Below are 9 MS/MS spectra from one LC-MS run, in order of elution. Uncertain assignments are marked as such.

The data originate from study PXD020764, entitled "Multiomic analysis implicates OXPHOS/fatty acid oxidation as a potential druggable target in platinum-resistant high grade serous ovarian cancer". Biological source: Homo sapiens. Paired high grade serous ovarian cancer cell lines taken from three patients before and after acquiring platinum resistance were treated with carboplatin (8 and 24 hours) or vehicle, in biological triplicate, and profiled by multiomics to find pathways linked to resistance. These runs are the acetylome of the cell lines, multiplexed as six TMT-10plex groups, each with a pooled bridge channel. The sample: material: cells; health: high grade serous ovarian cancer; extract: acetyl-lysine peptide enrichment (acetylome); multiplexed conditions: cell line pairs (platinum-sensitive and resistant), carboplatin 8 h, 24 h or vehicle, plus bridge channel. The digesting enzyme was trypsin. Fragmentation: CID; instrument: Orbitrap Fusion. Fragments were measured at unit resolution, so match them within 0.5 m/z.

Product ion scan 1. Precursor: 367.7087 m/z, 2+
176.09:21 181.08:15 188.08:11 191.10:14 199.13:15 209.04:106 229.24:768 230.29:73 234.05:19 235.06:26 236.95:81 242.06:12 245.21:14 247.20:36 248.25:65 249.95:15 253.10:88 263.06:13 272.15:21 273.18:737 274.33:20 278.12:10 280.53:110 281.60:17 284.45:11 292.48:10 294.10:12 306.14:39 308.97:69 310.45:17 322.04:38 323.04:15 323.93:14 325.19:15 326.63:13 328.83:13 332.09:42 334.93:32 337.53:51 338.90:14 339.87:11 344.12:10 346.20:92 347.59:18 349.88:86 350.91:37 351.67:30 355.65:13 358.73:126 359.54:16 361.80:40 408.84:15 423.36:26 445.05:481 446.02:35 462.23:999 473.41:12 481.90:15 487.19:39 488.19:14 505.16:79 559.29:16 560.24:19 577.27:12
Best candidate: unknown
Neutral mass: 733.403 Da

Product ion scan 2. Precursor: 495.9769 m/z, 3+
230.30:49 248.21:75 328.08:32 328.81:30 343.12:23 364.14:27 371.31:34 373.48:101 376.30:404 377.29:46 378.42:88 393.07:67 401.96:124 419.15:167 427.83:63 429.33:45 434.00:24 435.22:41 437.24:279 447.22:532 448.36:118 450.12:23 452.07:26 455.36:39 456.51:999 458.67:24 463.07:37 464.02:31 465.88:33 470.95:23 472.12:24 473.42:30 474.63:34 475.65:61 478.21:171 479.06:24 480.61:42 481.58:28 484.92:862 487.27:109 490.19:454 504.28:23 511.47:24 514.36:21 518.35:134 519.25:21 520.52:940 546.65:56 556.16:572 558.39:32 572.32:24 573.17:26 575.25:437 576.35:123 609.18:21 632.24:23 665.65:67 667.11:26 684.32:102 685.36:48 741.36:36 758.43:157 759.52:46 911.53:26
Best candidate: (tmt)-NNILNLQAK(tmt)
ID confidence: medium, 70%
Neutral mass: 1484.909 Da
Assigned peaks:
376.30 y1
377.29 y1+i
401.96 y5(2+)
447.22 y2
448.36 y2+i
456.51 b6(2+)
490.19 precursor-H2O(3+)
520.52 b7(2+)
556.16 b8(2+)
575.25 y3
576.35 y3+i
684.32 b4
685.36 b4+i
911.53 b6

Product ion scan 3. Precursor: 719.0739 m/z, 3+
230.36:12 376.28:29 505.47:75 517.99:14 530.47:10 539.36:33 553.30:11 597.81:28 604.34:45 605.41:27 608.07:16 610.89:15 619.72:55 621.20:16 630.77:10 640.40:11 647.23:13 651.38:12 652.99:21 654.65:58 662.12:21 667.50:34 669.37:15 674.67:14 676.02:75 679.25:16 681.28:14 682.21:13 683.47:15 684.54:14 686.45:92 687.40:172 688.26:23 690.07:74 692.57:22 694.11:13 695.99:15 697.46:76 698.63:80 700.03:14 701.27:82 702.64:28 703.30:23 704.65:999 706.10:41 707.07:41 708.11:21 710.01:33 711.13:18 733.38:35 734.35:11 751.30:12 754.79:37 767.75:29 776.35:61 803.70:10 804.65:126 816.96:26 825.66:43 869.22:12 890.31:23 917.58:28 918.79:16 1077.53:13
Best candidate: not identified
Neutral mass: 2154.200 Da

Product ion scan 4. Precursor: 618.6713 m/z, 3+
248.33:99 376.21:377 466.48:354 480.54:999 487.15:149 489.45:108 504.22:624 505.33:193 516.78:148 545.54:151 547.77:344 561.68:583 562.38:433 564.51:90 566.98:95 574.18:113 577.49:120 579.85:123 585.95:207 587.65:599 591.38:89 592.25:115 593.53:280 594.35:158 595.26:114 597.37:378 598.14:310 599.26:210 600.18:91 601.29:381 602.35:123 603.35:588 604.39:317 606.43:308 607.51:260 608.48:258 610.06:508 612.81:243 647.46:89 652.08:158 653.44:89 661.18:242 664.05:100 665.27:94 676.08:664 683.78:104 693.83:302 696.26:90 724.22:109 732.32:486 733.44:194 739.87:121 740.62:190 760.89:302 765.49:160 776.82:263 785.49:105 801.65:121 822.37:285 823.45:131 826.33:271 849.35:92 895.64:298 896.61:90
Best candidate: (tmt)-SMGFIGHYLDQK(tmt)
ID confidence: fairly high, 95%
Error: +0.5 ppm; Intensity explained: 36%; Bonds covered: 6 of 11; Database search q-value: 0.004; Protein's organism: Homo sapiens; Neutral mass: 1852.992 Da
Assigned peaks:
376.21 y1
480.54 b7(2+)
487.15 b3-H2O or y2-NH3
504.22 y2
516.78 y6(2+)
545.54 y7(2+)
561.68 b8(2+)
612.81 precursor-H2O(3+)
676.08 b10(2+)
732.32 y4
733.44 y4+i
739.87 b11(2+)
765.49 b5
822.37 b6
823.45 b6+i
895.64 y5
896.61 y5+i

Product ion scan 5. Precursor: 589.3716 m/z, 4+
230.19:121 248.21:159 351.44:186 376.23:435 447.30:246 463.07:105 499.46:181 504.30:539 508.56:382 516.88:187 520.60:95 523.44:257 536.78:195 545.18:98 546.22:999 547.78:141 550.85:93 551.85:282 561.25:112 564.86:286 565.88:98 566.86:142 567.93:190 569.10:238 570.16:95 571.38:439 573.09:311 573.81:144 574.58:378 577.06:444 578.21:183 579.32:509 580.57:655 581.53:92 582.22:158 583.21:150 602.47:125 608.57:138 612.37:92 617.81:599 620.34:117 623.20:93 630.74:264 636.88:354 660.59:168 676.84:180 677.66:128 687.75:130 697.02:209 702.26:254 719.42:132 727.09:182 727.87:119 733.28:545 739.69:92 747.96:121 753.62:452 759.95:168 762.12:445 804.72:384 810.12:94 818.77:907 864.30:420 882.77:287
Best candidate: (tmt)-ARLSLVIRSPSLLQSGAK(tmt)
ID confidence: fairly high, 85%
Error: -0.1 ppm; Intensity explained: 32%; Bonds covered: 6 of 17; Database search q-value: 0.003; Protein's organism: Homo sapiens; Neutral mass: 2353.457 Da
Assigned peaks:
376.23 y1
447.30 y2
504.30 y3
508.56 b12(3+)
546.22 b13(3+)
617.81 b15(3+)
636.88 b16(3+)
719.42 y5
762.12 b12(2+)
818.77 b13(2+)
882.77 b14(2+)

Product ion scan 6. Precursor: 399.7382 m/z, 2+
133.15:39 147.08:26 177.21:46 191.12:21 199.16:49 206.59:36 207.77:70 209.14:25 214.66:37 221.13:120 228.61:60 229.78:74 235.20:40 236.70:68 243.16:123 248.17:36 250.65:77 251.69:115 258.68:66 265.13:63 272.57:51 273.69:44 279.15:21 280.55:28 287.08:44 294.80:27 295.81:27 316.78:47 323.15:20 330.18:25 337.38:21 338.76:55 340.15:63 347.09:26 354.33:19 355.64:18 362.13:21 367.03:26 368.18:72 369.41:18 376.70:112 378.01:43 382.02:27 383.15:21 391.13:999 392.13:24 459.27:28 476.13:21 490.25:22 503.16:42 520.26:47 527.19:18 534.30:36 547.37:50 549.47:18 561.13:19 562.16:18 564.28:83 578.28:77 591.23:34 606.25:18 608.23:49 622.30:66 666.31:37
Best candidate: no peptide assigned
Neutral mass: 797.462 Da

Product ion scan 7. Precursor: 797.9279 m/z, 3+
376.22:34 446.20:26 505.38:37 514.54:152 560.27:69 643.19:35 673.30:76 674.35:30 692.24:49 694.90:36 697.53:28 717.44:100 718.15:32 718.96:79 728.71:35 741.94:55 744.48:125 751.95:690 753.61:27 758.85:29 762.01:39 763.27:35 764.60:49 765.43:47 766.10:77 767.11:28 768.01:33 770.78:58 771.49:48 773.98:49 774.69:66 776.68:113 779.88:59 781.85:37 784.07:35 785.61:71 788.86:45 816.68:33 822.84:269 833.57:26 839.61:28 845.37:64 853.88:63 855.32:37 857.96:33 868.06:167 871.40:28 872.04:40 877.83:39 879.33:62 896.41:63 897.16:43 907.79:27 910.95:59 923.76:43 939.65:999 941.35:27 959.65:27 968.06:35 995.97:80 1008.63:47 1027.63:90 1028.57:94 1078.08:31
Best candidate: none found
Neutral mass: 2390.762 Da

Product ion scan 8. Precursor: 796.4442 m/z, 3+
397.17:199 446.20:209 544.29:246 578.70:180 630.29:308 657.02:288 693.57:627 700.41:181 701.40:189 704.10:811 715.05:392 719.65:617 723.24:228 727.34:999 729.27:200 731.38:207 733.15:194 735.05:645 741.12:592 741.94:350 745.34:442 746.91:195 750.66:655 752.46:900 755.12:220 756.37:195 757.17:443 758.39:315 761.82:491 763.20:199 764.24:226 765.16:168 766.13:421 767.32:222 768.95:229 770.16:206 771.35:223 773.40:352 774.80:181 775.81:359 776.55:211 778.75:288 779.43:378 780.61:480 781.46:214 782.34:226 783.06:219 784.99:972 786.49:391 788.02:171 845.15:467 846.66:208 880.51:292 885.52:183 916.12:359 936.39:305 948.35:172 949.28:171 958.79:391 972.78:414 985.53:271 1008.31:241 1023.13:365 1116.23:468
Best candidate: no peptide assigned
Neutral mass: 2386.311 Da

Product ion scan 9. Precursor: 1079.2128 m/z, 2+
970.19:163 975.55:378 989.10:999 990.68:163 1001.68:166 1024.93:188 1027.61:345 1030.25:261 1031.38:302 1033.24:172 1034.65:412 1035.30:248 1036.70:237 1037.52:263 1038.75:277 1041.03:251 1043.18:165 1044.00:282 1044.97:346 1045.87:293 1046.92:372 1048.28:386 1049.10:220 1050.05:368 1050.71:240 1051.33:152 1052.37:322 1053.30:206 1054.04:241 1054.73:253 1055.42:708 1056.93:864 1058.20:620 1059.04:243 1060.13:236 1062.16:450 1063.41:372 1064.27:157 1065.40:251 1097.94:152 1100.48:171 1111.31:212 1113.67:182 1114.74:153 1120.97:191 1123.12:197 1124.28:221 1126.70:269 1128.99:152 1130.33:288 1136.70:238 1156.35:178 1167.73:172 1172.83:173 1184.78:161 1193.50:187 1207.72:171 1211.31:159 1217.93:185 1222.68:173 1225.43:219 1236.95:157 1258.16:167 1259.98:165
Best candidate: unassigned
Neutral mass: 2156.411 Da